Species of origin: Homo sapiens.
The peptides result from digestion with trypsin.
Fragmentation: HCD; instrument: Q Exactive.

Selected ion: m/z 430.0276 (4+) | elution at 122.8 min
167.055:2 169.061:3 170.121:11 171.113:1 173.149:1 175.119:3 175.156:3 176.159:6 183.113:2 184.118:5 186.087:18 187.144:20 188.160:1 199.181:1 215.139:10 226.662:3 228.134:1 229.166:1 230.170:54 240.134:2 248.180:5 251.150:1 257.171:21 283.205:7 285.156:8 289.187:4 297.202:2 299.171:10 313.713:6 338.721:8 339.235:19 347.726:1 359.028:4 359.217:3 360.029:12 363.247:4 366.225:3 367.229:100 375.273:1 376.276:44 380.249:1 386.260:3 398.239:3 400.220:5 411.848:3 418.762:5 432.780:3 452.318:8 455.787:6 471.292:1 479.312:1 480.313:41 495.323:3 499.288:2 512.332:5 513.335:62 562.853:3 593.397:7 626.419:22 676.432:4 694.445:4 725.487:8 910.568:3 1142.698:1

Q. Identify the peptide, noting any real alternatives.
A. [TMT6plex]-HIITLGQVIHK[TMT6plex] [high, 99%]

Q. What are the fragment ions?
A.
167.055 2 n/a
169.061 3 n/a
170.121 11 n/a
171.113 1 LG internal
173.149 1 n/a
175.119 3 n/a
175.156 3 n/a
176.159 6 n/a
183.113 2 n/a
184.118 5 b(1)²⁺
186.087 18 GQ internal
187.144 20 IT-CO internal
188.160 1 n/a
199.181 1 n/a
215.139 10 IT internal
226.662 3 n/a
228.134 1 QV internal
229.166 1 n/a
230.170 54 intact tag
240.134 2 n/a
248.180 5 n/a
251.150 1 IH internal
257.171 21 y(2)²⁺
283.205 7 n/a
285.156 8 GQV internal
289.187 4 n/a
297.202 2 b(3)²⁺
299.171 10 LGQ internal
313.713 6 y(3)²⁺
338.721 8 b(4)-H2O²⁺
339.235 19 a(1)
347.726 1 b(4)²⁺
359.028 4 n/a
359.217 3 n/a
360.029 12 n/a
363.247 4 y(4)²⁺
366.225 3 n/a
367.229 100 b(1)
375.273 1 n/a
376.276 44 y(1)
380.249 1 n/a
386.260 3 n/a
398.239 3 LGQV internal
400.220 5 TLGQ internal
411.848 3 n/a
418.762 5 y(5)-NH3²⁺
432.780 3 b(6)²⁺
452.318 8 a(2)
455.787 6 y(6)²⁺
471.292 1 n/a
479.312 1 n/a
480.313 41 b(2)
495.323 3 y(2)-H2O
499.288 2 n/a
512.332 5 y(7)²⁺
513.335 62 y(2)
562.853 3 y(8)²⁺
593.397 7 b(3)
626.419 22 y(3)
676.432 4 b(4)-H2O
694.445 4 b(4)
725.487 8 y(4)
910.568 3 y(6)
1142.698 1 n/a

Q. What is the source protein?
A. Mixed lineage kinase domain-like protein (MLKL, Q8NB16), residues 6 to 16.

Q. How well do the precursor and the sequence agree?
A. The calculated m/z comes out at 430.0277, for an error of -0.2 ppm.

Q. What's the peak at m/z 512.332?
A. The ion y(7)²⁺ accounts for m/z 512.332: the last 7 residues (LGQVIHK), charge 2+.